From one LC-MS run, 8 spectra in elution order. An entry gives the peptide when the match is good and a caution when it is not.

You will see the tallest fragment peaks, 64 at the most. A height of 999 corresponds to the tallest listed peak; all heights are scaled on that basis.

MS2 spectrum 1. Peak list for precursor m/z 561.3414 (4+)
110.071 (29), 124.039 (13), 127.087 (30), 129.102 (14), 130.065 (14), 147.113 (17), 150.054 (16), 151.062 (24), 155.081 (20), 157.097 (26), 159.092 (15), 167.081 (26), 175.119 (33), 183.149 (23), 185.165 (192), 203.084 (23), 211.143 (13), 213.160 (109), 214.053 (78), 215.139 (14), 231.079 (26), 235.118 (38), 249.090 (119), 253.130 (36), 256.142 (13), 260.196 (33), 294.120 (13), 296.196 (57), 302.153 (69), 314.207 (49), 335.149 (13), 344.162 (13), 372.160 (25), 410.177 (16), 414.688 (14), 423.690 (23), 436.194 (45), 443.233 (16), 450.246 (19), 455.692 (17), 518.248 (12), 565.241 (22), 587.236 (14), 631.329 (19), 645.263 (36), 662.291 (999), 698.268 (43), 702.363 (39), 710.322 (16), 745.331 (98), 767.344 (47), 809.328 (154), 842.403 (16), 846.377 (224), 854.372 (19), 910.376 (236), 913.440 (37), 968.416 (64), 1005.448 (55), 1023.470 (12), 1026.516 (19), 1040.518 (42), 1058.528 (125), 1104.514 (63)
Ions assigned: -
Shortlist: unassigned

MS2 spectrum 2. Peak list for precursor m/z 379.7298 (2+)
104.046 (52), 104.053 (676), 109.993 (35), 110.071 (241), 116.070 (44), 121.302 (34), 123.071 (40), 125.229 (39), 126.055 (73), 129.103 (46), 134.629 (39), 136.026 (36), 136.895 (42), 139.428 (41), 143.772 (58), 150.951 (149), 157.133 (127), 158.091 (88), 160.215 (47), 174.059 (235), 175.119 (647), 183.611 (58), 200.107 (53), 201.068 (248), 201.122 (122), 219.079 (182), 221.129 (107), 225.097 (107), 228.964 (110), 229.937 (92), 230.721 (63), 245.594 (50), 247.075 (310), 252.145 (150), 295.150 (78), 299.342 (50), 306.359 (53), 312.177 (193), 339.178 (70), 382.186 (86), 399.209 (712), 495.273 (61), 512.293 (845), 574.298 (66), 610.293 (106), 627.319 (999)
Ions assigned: -
Shortlist: no confident match

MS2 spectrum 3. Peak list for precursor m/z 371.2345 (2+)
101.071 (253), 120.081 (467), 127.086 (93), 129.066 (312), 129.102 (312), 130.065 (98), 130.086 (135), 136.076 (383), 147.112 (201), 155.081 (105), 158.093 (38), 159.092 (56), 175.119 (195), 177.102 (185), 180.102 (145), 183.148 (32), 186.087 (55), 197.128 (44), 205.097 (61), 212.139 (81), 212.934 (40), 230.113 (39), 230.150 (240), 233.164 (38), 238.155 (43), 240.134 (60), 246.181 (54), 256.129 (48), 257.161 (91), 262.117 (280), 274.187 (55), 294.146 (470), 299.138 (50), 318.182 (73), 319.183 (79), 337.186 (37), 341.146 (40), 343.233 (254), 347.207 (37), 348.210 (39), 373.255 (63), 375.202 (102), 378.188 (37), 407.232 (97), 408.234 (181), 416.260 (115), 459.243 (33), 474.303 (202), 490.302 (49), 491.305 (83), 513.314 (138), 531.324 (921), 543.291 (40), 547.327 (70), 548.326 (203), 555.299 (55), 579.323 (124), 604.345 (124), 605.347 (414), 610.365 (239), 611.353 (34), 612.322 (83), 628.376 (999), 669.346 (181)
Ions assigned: 175.119 = y1+, 274.187 = y2+, 373.255 = y3+, 474.303 = y4+, 531.324 = y5+, 628.376 = y6+, 158.093 = y1-NH3+, 257.161 = y2-NH3+, 513.314 = y5-H2O+, 610.365 = y6-H2O+, 611.353 = y6-NH3+, 183.148 = a2+, 256.129 = internal PGT
Shortlist:
1. IPGTVVR [70%]
2. LPGTVVR [25%]
I/L variants: identical fragment masses.

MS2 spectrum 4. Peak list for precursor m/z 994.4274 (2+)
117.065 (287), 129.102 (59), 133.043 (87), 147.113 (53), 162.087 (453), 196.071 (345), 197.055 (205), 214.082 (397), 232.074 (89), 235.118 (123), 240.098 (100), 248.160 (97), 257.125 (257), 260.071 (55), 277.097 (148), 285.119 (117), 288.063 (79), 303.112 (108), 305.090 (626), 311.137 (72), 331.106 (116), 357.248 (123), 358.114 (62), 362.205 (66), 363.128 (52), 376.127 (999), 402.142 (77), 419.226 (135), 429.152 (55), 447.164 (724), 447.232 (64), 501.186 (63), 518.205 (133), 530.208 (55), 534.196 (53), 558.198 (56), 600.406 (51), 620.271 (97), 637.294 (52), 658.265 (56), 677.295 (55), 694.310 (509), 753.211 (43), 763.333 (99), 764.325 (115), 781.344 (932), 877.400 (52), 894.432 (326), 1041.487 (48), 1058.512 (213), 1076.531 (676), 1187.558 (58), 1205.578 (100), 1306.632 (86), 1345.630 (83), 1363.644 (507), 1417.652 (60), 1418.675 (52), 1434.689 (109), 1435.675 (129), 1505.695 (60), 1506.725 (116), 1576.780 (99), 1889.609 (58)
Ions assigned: -
Shortlist: no confident match

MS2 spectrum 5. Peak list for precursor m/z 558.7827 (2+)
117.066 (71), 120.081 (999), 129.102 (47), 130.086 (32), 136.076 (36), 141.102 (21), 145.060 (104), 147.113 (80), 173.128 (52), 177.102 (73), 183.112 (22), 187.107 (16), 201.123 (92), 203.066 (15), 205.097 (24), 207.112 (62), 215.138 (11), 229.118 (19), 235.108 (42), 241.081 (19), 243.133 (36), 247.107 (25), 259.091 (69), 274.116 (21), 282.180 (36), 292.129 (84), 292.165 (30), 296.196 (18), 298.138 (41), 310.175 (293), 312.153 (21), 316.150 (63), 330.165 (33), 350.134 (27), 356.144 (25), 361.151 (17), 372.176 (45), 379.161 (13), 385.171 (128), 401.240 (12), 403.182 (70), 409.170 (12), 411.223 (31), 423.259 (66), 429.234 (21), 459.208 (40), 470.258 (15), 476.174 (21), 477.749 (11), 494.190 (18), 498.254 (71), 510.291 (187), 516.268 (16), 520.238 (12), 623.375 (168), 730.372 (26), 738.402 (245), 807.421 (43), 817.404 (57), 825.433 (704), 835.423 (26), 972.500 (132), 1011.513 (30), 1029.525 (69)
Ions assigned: -
Shortlist: not identified

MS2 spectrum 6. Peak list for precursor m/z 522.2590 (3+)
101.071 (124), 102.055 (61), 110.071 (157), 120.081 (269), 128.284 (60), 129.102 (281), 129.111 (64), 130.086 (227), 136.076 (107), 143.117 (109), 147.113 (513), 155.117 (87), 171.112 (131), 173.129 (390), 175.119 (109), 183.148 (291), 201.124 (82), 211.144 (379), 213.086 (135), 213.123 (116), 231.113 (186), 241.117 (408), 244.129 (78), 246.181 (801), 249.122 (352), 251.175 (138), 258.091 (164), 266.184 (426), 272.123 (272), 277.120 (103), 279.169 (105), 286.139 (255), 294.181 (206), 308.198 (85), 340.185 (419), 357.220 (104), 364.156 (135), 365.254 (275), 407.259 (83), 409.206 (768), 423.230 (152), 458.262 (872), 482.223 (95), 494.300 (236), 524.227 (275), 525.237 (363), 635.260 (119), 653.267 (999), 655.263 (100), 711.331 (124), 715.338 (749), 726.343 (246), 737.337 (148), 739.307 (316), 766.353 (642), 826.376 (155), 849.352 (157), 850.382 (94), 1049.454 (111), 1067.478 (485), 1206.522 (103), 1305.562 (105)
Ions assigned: -
Shortlist: none found

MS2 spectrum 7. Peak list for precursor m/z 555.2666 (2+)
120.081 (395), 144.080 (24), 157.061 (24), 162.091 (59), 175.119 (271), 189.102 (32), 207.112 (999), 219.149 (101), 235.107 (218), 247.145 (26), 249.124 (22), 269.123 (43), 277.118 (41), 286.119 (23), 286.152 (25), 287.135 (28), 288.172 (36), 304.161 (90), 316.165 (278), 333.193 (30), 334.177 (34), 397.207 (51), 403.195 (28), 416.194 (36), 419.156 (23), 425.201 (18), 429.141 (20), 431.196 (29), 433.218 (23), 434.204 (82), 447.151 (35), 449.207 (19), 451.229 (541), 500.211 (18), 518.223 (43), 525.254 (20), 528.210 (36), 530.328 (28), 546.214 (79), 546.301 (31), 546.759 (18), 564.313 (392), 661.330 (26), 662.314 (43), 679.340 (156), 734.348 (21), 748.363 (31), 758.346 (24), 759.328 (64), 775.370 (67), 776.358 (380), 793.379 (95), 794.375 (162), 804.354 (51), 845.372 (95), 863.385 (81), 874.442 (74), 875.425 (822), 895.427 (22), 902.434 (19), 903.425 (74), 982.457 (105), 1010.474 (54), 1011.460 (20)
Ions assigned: -
Shortlist: unidentified

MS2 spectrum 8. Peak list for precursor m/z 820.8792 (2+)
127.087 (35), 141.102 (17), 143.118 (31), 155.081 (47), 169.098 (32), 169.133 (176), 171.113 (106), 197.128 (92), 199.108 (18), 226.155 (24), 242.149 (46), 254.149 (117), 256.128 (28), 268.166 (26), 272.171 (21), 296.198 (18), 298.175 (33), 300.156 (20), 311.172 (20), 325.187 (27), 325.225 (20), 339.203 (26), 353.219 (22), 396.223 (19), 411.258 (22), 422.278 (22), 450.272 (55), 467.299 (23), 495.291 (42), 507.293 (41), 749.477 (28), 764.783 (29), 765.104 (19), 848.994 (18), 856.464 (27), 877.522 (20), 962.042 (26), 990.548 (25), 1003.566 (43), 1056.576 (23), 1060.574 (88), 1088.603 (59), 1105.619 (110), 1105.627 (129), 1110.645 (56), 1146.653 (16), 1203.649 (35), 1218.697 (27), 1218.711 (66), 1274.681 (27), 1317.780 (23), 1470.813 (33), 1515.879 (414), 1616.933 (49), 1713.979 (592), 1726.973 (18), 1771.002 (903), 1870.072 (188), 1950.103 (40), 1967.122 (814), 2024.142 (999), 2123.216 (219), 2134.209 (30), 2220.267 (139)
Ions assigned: -
Shortlist: none found

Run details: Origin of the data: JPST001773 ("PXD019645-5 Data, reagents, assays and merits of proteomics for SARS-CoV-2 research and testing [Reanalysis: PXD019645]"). Proteins were proteolysed with trypsin. Mass spectrometer used: Orbitrap Fusion Lumos.